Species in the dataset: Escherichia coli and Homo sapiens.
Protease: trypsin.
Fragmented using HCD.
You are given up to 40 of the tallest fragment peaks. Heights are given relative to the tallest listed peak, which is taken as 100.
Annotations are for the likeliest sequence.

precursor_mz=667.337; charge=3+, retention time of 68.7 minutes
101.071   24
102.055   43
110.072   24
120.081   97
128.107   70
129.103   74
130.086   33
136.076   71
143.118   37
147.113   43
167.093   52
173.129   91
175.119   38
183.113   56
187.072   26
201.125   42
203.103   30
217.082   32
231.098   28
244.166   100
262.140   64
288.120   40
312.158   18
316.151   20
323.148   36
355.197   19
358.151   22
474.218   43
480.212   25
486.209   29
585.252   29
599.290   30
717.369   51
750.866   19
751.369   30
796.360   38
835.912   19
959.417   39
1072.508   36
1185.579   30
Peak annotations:
  147.113 y1 +K
  262.140 y2 +D
  474.218 y4 +PD
  796.360 y6 +H[+57.0215]Q
  959.417 y7 +Y
  480.212 y7^2
  1072.508 y8 +L
  1185.579 y9 +I
  750.866 y12^2 +TDV
  835.912 y14^2 +GL
  201.125 b2 +VT
  129.103 y1-H2O
  130.086 y1-NH3
  585.252 y5-NH3
  183.113 b2-H2O
  312.158 b3-H2O
  173.129 a2
  187.072 int. EG
  203.103 int. TE-CO
  217.082 int. TD
  231.098 int. TE
  288.120 int. TEG
  316.151 int. TDV
  323.148 int. H[+57.0215]Q
  358.151 int. YH[+57.0215]
  486.209 int. YH[+57.0215]Q
  599.290 int. LYH[+57.0215]Q
  101.071 Q immonium
  102.055 E immonium
  110.072 H immonium
  136.076 Y immonium
  751.369 y12^2 13C
Ranked matches:
1) VTEGLTDVILYH[+57.0215]QPDDK - moderate, 75%
Precursor neutral mass: 1998.989 Da